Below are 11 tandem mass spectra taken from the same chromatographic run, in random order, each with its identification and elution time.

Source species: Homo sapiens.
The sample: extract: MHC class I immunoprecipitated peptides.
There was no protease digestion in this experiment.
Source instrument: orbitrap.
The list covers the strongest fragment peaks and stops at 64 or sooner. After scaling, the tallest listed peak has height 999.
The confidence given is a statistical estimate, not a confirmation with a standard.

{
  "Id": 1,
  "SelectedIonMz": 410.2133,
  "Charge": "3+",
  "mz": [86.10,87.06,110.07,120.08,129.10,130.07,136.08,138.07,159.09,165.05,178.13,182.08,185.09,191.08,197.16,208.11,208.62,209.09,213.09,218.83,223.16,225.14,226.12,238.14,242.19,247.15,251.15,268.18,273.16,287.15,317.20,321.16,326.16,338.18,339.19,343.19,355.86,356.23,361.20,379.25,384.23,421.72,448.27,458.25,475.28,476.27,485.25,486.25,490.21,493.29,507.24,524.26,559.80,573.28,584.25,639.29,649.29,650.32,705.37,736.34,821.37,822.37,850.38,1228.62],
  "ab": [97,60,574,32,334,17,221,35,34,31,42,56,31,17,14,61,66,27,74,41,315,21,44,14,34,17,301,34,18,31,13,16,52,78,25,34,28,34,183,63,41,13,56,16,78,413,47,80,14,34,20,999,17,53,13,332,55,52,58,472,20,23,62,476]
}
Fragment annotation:
* 182.08 = y1 +Y
* 338.18 = y2 +R
* 524.26 = y3 +W
* 639.29 = y4 +D
* 736.34 = y5 +P
* 850.38 = y6 +N
* 251.15 = b2 +HI
* 379.25 = b3 +K
* 493.29 = b4 +N
* 247.15 = b4(2+)
* 705.37 = b6 +PD
* 321.16 = y2-17
* 507.24 = y3-17
* 475.28 = b4-18
* 238.14 = b4-18(2+)
* 223.16 = a2
* 1228.62 = precursor
* 185.09 = int(PD-28)
* 213.09 = int(PD)
* 242.19 = int(IK)
* 343.19 = int(WR)
* 356.23 = int(IKN)
* 86.10 = imm. L/I
* 87.06 = imm. N
* 110.07 = imm. H
* 136.08 = imm. Y
* 159.09 = imm. W
Match: HIKNPDWRY, 0.99
Recorded at 41.1 min

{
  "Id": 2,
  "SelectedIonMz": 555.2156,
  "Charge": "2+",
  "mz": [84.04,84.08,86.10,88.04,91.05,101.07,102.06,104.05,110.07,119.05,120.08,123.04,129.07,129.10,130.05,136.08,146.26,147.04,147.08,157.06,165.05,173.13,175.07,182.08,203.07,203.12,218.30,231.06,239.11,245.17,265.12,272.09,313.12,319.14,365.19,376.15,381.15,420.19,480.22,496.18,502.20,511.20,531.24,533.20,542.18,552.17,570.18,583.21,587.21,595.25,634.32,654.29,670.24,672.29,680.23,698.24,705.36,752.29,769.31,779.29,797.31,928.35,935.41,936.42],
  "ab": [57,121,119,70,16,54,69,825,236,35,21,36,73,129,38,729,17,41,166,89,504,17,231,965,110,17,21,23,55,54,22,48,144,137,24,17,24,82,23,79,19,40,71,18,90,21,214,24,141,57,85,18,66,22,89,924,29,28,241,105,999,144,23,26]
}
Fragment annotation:
* 182.08 = y1 +Y
* 313.12 = y2 +M
* 203.07 = b2 +DS
* 570.18 = b5 +DDH
* 698.24 = b6 +Q
* 797.31 = b7 +V
* 928.35 = b8 +M
* 552.17 = b5-18
* 680.23 = b6-18
* 779.29 = b7-18
* 88.04 = a1
* 175.07 = a2
* 542.18 = a5
* 670.24 = a6
* 769.31 = a7
* 231.06 = int(DD)
* 365.19 = int(HQV)
* 381.15 = int(DHQ)
* 480.22 = int(DHQV)
* 496.18 = int(DDHQ)
* 84.04 = imm. Q-17
* 101.07 = imm. Q
* 104.05 = imm. M
* 110.07 = imm. H
* 136.08 = imm. Y
Match: DSDDHQVMY, 0.98
Recorded at 43.4 min

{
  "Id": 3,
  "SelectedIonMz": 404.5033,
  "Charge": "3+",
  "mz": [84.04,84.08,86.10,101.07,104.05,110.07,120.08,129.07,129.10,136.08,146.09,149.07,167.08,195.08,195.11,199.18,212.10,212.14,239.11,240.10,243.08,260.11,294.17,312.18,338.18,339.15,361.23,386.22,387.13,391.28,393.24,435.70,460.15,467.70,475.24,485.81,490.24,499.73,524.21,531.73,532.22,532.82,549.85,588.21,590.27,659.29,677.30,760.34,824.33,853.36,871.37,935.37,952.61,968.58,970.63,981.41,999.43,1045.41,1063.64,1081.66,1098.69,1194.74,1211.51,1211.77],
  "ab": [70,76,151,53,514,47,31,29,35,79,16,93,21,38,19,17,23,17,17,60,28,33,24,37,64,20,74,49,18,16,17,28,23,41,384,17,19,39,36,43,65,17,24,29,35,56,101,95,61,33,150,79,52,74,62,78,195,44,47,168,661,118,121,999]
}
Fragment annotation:
* 338.18 = y2 +RY
* 475.24 = y3 +H
* 590.27 = y4 +D
* 677.30 = y5 +S
* 339.15 = y5(2+)
* 824.33 = y6 +M[Oxidation]
* 260.11 = b2 +MQ
* 659.29 = y5-18
* 760.34 = y6-64
* 935.37 = y7-17
* 467.70 = y7-18(2+)
* 531.73 = y8-18(2+)
* 532.22 = y8-17(2+)
* 243.08 = b2-17
* 84.04 = imm. Q-17
* 101.07 = imm. Q
* 104.05 = imm. M
* 110.07 = imm. H
* 136.08 = imm. Y
Match: MQQM[Oxidation]SDHRY, 0.99
Recorded at 18.3 min

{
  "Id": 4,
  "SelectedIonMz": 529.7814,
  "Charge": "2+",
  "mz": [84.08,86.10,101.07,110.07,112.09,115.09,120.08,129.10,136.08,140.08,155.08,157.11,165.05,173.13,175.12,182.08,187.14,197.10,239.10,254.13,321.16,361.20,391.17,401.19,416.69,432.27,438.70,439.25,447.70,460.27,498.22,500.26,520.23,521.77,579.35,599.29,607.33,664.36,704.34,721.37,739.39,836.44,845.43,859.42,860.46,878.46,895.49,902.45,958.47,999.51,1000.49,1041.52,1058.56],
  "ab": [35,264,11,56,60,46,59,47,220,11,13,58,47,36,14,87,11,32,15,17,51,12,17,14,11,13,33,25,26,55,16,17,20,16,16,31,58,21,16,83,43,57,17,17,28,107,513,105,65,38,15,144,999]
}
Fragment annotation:
* 182.08 = y1 +Y
* 599.29 = y5
* 845.43 = y7 +FV
* 902.45 = y8 +G
* 361.20 = b3 +RGF
* 460.27 = b4 +V
* 607.33 = b5 +F
* 664.36 = b6 +G
* 721.37 = b7 +G
* 439.25 = b8(2+) +R
* 321.16 = y2-17
* 197.10 = b2-17
* 704.34 = b7-17
* 860.46 = b8-17
* 432.27 = a4
* 1058.56 = precursor
* 112.09 = imm. R-17
* 120.08 = imm. F
* 136.08 = imm. Y
Match: RGFVFGGRY, 0.99
Recorded at 58.0 min

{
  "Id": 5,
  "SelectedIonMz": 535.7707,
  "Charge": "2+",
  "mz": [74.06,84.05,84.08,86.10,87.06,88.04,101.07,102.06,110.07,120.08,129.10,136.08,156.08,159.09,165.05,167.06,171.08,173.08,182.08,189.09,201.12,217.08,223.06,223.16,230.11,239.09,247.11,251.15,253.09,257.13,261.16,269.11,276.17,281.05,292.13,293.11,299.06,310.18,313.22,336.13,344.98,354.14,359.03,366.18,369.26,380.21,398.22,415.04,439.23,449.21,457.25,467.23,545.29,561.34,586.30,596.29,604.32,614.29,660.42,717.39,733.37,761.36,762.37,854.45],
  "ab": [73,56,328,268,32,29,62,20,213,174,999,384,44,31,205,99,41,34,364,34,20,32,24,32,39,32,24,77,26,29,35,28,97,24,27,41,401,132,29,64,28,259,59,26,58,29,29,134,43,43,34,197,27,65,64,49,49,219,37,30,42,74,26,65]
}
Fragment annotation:
* 182.08 = y1 +Y
* 310.18 = y2 +K
* 457.25 = y3 +F
* 604.32 = y4 +F
* 717.39 = y5 +L
* 854.45 = y6 +H
* 217.08 = b2 +TD
* 354.14 = b3 +H
* 467.23 = b4 +L
* 614.29 = b5 +F
* 761.36 = b6 +F
* 586.30 = y4-18
* 336.13 = b3-18
* 449.21 = b4-18
* 596.29 = b5-18
* 74.06 = a1
* 189.09 = a2
* 439.23 = a4
* 733.37 = a6
* 223.16 = int(HL-28)
* 251.15 = int(HL)
* 253.09 = int(DH)
* 261.16 = int(LF)
* 276.17 = int(FK)
* 366.18 = int(DHL)
* 398.22 = int(HLF)
* 545.29 = int(HLFF)
* 84.08 = imm. K-17
* 86.10 = imm. L/I
* 88.04 = imm. D
* 110.07 = imm. H
* 120.08 = imm. F
* 136.08 = imm. Y
Match: TDHLFFKY, 0.99
Recorded at 66.3 min

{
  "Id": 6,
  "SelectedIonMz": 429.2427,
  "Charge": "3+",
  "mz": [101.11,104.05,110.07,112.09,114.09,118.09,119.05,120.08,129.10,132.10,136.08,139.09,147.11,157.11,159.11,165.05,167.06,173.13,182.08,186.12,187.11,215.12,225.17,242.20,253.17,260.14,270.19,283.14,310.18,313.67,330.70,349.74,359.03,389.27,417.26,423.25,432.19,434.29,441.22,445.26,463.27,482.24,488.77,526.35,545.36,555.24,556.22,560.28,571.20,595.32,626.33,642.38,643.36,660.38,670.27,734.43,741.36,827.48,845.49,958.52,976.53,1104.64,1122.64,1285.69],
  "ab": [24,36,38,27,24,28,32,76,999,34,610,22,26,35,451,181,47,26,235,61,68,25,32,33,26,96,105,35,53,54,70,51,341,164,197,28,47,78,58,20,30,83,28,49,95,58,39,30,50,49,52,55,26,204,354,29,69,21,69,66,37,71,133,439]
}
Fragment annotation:
* 182.08 = y1 +Y
* 310.18 = y2 +K
* 441.22 = y3 +M
* 626.33 = y5 +GK
* 313.67 = y5(2+)
* 741.36 = y6 +D
* 270.19 = b2 +RL
* 417.26 = b3 +F
* 545.36 = b4 +K
* 660.38 = b5 +D
* 330.70 = b5(2+)
* 845.49 = b7 +GK
* 423.25 = b7(2+)
* 976.53 = b8 +M
* 488.77 = b8(2+)
* 1104.64 = b9 +K
* 253.17 = b2-17
* 642.38 = b5-18
* 643.36 = b5-17
* 827.48 = b7-18
* 958.52 = b8-18
* 242.20 = a2
* 389.27 = a3
* 432.19 = int(DGKM)
* 445.26 = int(GKMK)
* 101.11 = imm. K
* 104.05 = imm. M
* 112.09 = imm. R-17
* 120.08 = imm. F
* 136.08 = imm. Y
Match: RLFKDGKMKY, 0.99
Recorded at 34.0 min

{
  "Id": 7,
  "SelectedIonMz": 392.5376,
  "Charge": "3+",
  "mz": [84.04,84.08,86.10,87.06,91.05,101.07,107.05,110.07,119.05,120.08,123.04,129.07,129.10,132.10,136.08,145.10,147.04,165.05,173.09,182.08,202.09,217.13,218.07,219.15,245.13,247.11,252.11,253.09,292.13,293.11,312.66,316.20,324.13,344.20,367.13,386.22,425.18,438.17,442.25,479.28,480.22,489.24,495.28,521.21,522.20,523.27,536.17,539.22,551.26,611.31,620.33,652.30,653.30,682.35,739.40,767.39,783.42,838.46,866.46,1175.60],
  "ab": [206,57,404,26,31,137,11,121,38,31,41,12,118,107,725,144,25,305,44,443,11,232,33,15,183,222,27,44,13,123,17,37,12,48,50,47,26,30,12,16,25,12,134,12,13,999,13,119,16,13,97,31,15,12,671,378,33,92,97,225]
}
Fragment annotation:
* 182.08 = y1 +Y
* 386.22 = b4
* 523.27 = b5 +H
* 620.33 = b6 +P
* 866.46 = b8 +FV
* 292.13 = y2-18
* 293.11 = y2-17
* 495.28 = a5
* 1175.60 = precursor
* 145.10 = int(AT-28)
* 173.09 = int(AT)
* 217.13 = int(PF-28)
* 245.13 = int(PF)
* 344.20 = int(PFV)
* 101.07 = imm. Q
* 110.07 = imm. H
* 120.08 = imm. F
* 136.08 = imm. Y
Match: RATGHPFVQY, 0.99
Recorded at 44.3 min

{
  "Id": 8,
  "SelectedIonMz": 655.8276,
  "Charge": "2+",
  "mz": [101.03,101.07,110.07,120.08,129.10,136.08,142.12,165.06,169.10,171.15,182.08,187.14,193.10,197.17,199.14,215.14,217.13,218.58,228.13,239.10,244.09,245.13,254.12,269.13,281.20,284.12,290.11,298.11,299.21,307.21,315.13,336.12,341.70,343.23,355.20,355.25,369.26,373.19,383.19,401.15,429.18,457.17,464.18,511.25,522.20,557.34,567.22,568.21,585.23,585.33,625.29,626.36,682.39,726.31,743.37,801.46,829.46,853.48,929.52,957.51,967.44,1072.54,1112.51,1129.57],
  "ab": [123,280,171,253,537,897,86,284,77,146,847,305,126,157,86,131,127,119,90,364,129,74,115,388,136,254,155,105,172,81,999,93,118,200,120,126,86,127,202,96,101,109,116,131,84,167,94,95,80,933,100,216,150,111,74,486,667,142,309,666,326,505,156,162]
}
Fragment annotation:
* 182.08 = y1 +Y
* 239.10 = y2 +G
* 726.31 = y6
* 1112.51 = y9 +RTE
* 199.14 = b2 +VV
* 355.25 = b3 +R
* 585.33 = b5 +TE
* 682.39 = b6 +P
* 341.70 = b6(2+)
* 829.46 = b7 +F
* 957.51 = b8 +Q
* 1072.54 = b9 +D
* 1129.57 = b10 +G
* 336.12 = y3-18
* 464.18 = y4-18
* 171.15 = a2
* 557.34 = a5
* 801.46 = a7
* 929.52 = a8
* 217.13 = int(PF-28)
* 244.09 = int(QD)
* 245.13 = int(PF)
* 373.19 = int(PFQ)
* 101.07 = imm. Q
* 120.08 = imm. F
* 136.08 = imm. Y
Match: VVRTEPFQDGY, 0.99
Recorded at 56.4 min

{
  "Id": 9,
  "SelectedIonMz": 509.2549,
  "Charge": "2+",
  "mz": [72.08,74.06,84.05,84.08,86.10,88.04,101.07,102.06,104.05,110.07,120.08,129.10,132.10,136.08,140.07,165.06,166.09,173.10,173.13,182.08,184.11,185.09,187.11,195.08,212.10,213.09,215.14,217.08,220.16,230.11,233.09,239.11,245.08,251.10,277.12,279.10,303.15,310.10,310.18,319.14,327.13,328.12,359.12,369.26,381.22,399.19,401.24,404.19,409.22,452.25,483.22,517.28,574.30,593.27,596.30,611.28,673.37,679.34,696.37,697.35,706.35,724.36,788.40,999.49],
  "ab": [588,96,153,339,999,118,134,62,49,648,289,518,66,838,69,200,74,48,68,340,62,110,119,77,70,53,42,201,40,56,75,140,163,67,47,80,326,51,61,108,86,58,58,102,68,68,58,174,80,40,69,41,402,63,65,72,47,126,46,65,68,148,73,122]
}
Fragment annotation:
* 166.09 = y1 +F
* 303.15 = y2 +H
* 404.19 = y3 +T
* 517.28 = y4 +I
* 574.30 = y5 +G
* 673.37 = y6 +V
* 788.40 = y7 +D
* 230.11 = b2 +QT
* 212.10 = b2-18
* 213.09 = b2-17
* 327.13 = b3-18
* 328.12 = b3-17
* 483.22 = b5-18
* 596.30 = b6-18
* 697.35 = b7-18
* 101.07 = a1
* 215.14 = int(IT)
* 217.08 = int(TD)
* 239.11 = int(TH)
* 409.22 = int(GITH)
* 72.08 = imm. V
* 74.06 = imm. T
* 84.05 = imm. Q-17
* 86.10 = imm. L/I
* 88.04 = imm. D
* 110.07 = imm. H
* 120.08 = imm. F
Match: QTDVGITHF, 0.99
Recorded at 60.1 min

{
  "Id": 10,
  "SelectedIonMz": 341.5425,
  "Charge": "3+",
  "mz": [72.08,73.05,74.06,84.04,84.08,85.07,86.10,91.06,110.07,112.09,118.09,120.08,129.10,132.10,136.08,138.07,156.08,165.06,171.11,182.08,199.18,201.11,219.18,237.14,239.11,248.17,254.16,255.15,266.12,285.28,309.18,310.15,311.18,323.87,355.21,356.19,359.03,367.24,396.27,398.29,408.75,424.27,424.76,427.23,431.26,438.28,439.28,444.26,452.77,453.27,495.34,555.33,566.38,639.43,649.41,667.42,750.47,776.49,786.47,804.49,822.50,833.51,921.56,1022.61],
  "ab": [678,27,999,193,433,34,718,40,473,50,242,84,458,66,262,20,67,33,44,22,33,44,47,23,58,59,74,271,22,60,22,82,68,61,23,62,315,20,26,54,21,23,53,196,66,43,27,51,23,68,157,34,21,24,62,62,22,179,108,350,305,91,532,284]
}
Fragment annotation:
* 118.09 = y1 +V
* 255.15 = y2 +H
* 356.19 = y3 +T
* 427.23 = y4 +A
* 555.33 = y5 +K
* 921.56 = y8 +PRI
* 355.21 = b3 +TPR
* 667.42 = b6 +IKA
* 453.27 = b8(2+) +TH
* 237.14 = y2-18
* 452.77 = y8-17(2+)
* 649.41 = b6-18
* 750.47 = b7-18
* 444.26 = b8-18(2+)
* 74.06 = a1
* 171.11 = a2
* 639.43 = a6
* 1022.61 = precursor
* 239.11 = int(TH)
* 254.16 = int(PR)
* 310.15 = int(ATH)
* 367.24 = int(PRI)
* 398.29 = int(RIK)
* 495.34 = int(PRIK)
* 566.38 = int(PRIKA)
* 72.08 = imm. V
* 84.08 = imm. K-17
* 86.10 = imm. L/I
* 110.07 = imm. H
* 112.09 = imm. R-17
Match: TPRIKATHV, 0.99
Recorded at 25.3 min

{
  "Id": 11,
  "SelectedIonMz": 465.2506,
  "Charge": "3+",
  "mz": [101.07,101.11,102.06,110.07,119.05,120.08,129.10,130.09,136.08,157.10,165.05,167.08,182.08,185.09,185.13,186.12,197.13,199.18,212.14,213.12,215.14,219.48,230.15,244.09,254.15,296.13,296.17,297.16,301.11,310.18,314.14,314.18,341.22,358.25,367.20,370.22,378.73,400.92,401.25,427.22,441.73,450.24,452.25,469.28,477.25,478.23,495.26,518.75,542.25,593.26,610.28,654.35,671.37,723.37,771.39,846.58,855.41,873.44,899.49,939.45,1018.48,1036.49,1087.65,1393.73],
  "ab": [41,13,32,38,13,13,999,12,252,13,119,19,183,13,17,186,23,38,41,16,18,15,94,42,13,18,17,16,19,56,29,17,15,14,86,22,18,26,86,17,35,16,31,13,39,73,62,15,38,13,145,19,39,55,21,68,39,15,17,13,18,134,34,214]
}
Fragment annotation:
* 182.08 = y1 +Y
* 310.18 = y2 +K
* 367.20 = y3 +G
* 495.26 = y4 +Q
* 610.28 = y5 +D
* 723.37 = y6 +L
* 939.45 = y8 +SE
* 1036.49 = y9 +P
* 518.75 = y9(2+)
* 230.15 = b2 +KT
* 358.25 = b3 +K
* 671.37 = b6 +PSE
* 899.49 = b8 +LD
* 450.24 = b8(2+)
* 477.25 = y4-18
* 478.23 = y4-17
* 593.26 = y5-17
* 1018.48 = y9-18
* 212.14 = b2-18
* 213.12 = b2-17
* 341.22 = b3-17
* 654.35 = b6-17
* 441.73 = b8-17(2+)
* 101.11 = a1
* 301.11 = int(DQG)
* 314.14 = int(PSE)
* 427.22 = int(PSEL)
* 542.25 = int(PSELD)
* 101.07 = imm. Q
* 102.06 = imm. E
* 136.08 = imm. Y
Match: KTKPSELDQGKY, 0.99
Recorded at 27.4 min